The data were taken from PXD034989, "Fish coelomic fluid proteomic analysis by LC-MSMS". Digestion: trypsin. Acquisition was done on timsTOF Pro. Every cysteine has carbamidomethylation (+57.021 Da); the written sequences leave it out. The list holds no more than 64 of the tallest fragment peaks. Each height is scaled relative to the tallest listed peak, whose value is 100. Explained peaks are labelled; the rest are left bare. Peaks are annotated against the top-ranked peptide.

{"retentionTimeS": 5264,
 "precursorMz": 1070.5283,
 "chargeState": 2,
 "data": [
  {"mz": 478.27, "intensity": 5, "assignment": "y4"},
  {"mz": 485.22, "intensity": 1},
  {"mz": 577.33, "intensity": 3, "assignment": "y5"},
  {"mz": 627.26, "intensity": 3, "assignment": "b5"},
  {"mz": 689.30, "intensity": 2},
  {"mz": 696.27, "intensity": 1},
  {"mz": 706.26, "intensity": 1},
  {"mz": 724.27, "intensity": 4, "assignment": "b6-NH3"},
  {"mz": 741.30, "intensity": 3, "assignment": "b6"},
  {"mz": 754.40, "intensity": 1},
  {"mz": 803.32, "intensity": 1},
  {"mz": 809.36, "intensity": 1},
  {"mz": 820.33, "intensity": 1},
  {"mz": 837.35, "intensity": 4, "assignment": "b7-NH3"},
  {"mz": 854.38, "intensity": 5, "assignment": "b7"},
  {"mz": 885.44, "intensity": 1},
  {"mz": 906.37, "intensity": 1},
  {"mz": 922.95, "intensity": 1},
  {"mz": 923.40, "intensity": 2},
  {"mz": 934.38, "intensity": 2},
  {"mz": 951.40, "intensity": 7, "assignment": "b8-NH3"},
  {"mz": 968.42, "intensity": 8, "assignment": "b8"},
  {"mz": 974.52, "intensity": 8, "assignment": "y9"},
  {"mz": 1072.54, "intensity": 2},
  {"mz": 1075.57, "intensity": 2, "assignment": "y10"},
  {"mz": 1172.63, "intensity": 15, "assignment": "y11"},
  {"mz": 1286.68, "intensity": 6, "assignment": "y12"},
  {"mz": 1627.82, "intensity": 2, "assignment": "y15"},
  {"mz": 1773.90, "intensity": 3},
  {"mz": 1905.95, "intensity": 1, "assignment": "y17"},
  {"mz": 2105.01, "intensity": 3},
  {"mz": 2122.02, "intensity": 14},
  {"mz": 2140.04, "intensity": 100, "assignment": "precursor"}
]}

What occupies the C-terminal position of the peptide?
K = lysine.

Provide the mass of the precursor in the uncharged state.
2139.042 Da [(m/z − 1.00728) × 2].

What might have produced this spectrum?
FSMFNNLNPTPNSVVSLMK [0.99]

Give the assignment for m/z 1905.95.
m/z 1905.95 represents y17, namely the last 17 residues (MFNNLNPTPNSVVSLMK), charge 1+.

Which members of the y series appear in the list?
y4, y5, y9, y10, y11, y12, y15 and y17.

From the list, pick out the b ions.
b5, b6, b7 and b8.